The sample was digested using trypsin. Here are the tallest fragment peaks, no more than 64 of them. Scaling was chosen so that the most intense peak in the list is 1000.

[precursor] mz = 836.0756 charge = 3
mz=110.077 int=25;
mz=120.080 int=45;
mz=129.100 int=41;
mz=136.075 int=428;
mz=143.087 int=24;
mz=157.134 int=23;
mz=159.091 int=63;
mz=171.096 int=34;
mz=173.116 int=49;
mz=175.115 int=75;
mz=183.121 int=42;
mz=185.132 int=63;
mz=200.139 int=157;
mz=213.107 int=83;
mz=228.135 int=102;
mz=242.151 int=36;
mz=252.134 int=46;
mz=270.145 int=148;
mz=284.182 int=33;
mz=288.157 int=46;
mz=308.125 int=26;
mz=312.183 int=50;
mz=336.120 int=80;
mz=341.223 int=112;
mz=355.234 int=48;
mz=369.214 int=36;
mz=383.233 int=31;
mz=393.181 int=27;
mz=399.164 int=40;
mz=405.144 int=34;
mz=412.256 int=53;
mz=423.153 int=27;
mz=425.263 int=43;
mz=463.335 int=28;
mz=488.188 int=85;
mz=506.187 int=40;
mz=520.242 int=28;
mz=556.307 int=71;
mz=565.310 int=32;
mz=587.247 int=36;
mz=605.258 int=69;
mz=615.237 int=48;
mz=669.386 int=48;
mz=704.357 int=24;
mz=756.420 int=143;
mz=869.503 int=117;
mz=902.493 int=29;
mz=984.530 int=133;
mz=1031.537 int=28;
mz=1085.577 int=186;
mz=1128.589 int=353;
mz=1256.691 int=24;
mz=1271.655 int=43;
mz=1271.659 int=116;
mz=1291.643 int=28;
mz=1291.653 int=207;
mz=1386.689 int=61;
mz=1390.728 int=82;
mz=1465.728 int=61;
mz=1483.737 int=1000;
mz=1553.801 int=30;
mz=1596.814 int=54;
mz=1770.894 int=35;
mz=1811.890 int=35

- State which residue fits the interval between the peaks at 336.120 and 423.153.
  Gap: 87.033 | Match: serine (S) | Residue mass: 87.032

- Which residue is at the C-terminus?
  R, that is, arginine.

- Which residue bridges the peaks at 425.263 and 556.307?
  That is a gap of 131.044, so it matches methionine (M) (residue mass 131.040).

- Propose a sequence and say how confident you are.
  DGYSTVISSIPDWTDLSIMIHR
Reliability: 0.90

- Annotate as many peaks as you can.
  1483.737 is y12 | 136.075 is imm Y | 1085.577 is y9 | 270.145 is y4-17^2 | 756.420 is y6 | 984.530 is y8 | 869.503 is y7 | 336.120 is b3 | 556.307 is y4 | 605.258 is b6-18 | 159.091 is imm W | 1465.728 is y12-18 | 1386.689 is y11 | 1596.814 is y13 | 312.183 is y2 | 669.386 is y5 | 288.157 is int STV | 425.263 is y3 | 1271.655 is y10 | 506.187 is b5-18 | 399.164 is int PDW | 1770.894 is y15 | 405.144 is b4-18 | 423.153 is b4 | 308.125 is a3
Looks chimeric with: NLLAVAIAADYVYPEIEELKDR, charge 3, m/z 835.78; its peaks: 228.135 is b2 | 412.256 is b4 | 902.493 is y7 | 1031.537 is y8 | 1128.589 is y9 | 1291.653 is y10 | 1390.728 is y11